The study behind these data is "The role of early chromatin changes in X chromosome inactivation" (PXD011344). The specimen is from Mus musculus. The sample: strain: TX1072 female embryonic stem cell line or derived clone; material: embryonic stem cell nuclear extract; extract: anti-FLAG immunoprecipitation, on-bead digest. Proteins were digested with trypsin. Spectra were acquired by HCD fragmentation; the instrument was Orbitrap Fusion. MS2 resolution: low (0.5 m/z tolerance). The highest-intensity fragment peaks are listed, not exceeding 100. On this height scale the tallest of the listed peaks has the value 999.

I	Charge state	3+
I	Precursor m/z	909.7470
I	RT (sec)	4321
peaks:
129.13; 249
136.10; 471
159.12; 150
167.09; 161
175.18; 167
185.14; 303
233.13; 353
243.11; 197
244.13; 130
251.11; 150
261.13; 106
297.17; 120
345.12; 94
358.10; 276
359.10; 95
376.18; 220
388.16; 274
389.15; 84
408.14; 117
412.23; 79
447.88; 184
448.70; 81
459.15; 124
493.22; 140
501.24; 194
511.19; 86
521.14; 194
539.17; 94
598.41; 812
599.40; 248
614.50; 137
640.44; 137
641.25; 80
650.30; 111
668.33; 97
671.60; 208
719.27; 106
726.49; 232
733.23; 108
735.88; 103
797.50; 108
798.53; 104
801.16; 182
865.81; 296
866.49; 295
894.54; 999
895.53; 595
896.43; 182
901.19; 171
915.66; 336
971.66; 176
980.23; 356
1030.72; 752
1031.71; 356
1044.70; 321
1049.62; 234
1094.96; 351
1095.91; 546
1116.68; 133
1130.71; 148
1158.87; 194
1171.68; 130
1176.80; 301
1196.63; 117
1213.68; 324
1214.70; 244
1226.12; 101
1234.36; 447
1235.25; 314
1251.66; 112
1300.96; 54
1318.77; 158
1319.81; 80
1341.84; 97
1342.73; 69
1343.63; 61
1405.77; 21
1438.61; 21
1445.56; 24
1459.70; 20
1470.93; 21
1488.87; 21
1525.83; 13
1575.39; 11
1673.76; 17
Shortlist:
  EMDYETEVEMEKGFDPAQPLNVR, 99%
Chemical formula: C117H179N29O42S2
Theoretical neutral mass: 2726.2204 Da
Precursor error: -0.4 ppm
Bonds covered: 17 of 22
Source protein: Nuclear pore complex protein Nup160 (Nup160, Q9Z0W3)
Residues: 644-666
Species: Mus musculus
Measured neutral mass: 2726.219 Da
Order not shown by the fragments: E1-M2, E9-M10, G13-D15, N21-V22
Annotation: Imm-Y = 136.10 | y1 = 175.18 | a2 = 233.13 | b2-18 = 243.11 | y4^2+ = 251.11 | b2 = 261.13 | b3-18 = 358.10 | b3-18 13C = 359.10 | b3 = 376.18 | y3 = 388.16 | y3 13C = 389.15 | y4 = 501.24 | a4 = 511.19 | b4-18 = 521.14 | b4 = 539.17 | y5 = 598.41 | y5 13C = 599.40 | b5-18 = 650.30 | b5 = 668.33 | y12^2+ = 671.60 | y6 = 726.49 | y13^2+ = 735.88 | y7 = 797.50 | y15^2+ = 865.81 | y8 = 894.54 | y8 13C = 895.53 | y16^2+ = 915.66 | y17^2+ = 980.23 | y18^2+ = 1030.72 | y19^2+ = 1094.96 | y20^2+ = 1176.80 | y11-17 = 1196.63 | y11 = 1213.68 | y11 13C = 1214.70 | y21^2+ = 1234.36 | y12 = 1341.84 | y12 13C = 1342.73 | y13 = 1470.93